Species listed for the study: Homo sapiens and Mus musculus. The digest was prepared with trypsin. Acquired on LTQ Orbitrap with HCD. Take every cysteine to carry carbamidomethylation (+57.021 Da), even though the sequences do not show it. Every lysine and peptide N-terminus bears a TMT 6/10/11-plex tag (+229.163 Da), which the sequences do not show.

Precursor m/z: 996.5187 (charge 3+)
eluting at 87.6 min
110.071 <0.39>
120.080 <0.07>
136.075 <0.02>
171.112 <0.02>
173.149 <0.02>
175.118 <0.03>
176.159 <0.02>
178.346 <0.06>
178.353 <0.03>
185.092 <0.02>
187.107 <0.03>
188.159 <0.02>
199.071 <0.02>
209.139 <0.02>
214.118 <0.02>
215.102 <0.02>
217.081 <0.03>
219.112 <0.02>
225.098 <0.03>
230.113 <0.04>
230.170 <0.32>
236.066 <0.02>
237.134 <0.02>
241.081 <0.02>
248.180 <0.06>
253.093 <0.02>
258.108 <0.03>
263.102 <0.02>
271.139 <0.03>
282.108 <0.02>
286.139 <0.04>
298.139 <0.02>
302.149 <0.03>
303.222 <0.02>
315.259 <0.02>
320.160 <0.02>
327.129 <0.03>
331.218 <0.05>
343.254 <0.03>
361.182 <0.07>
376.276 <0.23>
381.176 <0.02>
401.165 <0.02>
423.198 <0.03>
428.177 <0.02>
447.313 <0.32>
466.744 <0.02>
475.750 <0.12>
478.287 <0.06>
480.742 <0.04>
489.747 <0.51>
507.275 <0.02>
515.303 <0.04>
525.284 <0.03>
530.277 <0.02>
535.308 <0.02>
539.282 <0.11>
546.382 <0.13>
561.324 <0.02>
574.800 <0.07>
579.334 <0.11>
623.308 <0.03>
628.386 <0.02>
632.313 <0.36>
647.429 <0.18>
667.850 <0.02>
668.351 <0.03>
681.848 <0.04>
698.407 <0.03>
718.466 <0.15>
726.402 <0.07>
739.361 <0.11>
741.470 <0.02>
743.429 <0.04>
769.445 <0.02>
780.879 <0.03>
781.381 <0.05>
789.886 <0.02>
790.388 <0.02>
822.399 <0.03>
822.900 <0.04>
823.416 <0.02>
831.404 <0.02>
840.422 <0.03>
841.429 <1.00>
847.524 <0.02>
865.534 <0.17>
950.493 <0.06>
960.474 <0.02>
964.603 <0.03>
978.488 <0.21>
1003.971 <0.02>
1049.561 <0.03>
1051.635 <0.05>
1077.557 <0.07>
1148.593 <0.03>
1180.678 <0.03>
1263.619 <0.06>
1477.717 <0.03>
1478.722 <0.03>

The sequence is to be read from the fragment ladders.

With a charge of 3+, the precursor at m/z 996.5187 amounts to 2986.534 Da as a neutral molecule.

Start at 19.018 (water plus a proton) and follow the y series from the C-terminus:
y1 376.276: +357.258 = K(+229.16)
y2 447.313: +71.037 = A
y3 546.382: +99.069 = V
y4 647.429: +101.047 = T
y5 718.466: +71.037 = A
y6 865.534: +147.068 = F
y7 964.603: +99.069 = V
y8 1051.635: +87.032 = S
y9 1180.678: +129.043 = E
The gap from the last y ion to the whole peptide (MH+) is 1806.86, which corresponds to an open gap

Start at 1.007 (a proton) and follow the b series from the N-terminus:
b1 331.218: +330.211 = T with the terminal +229.16
b2 478.287: +147.069 = F
b3 579.334: +101.047 = T
b4 726.402: +147.068 = F
b5 841.429: +115.027 = D
b6 978.488: +137.059 = H
b7 1077.557: +99.069 = V
b8 1148.593: +71.036 = A
b9 1263.619: +115.026 = D
b11 1477.717: +214.098 = possibly D + V (order not shown)

The complement of y 1180.678 lies 330.15 from b 1477.717: an open gap

These steps get as far as TFTFDHVAD(214.098 Da)(330.15 Da)ESVFATVAK, leaving the gaps open.

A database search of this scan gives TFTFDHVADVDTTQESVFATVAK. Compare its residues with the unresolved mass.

214.098 = VD (calculated 214.095)
330.15 = TTQ (calculated 330.154)
The peptide's calculated mass is 2986.533 Da.

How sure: near certain
Assignments: 110.07 = immonium H, 120.08 = immonium F, 171.11 = internal VA, 187.11 = internal SV, 199.07 = internal DT-H2O, 209.14 = internal HV-CO, 215.10 = internal DV, 217.08 = internal DT, 219.11 = internal FA, 225.10 = internal DH-CO, 230.11 = internal TQ, 230.17 = tag ion, 237.13 = internal HV, 253.09 = internal DH, 258.11 = internal QE, 263.10 = internal FD, 286.14 = internal VAD, 302.15 = internal FAT-H2O, 303.22 = a1, 320.16 = internal FAT, 331.22 = b1, 376.28 = y1, 401.17 = internal ADVD, 423.20 = internal DHVA, 447.31 = y2, 478.29 = b2, 480.74 = b6-H2O^2, 489.75 = b6^2, 530.28 = b7-H2O^2, 539.28 = b7^2, 546.38 = y3, 561.32 = b3-H2O, 574.80 = b8^2, 579.33 = b3, 623.31 = b9-H2O^2, 632.31 = b9^2, 647.43 = y4, 681.85 = b10^2, 698.41 = a4, 718.47 = y5, 726.40 = b4, 739.36 = b11^2, 780.88 = b12-H2O^2, 781.38 = b12-H2O^2 13C, 789.89 = b12^2, 790.39 = b12^2 13C, 823.42 = b5-H2O, 831.40 = b13-H2O^2, 841.43 = b5, 847.52 = y6-H2O, 865.53 = y6, 950.49 = a6, 960.47 = b6-H2O, 964.60 = y7, 978.49 = b6, 1003.97 = b16-NH3^2, 1049.56 = a7, 1051.64 = y8, 1077.56 = b7, 1148.59 = b8, 1180.68 = y9, 1263.62 = b9, 1477.72 = b11, 1478.72 = b11 13C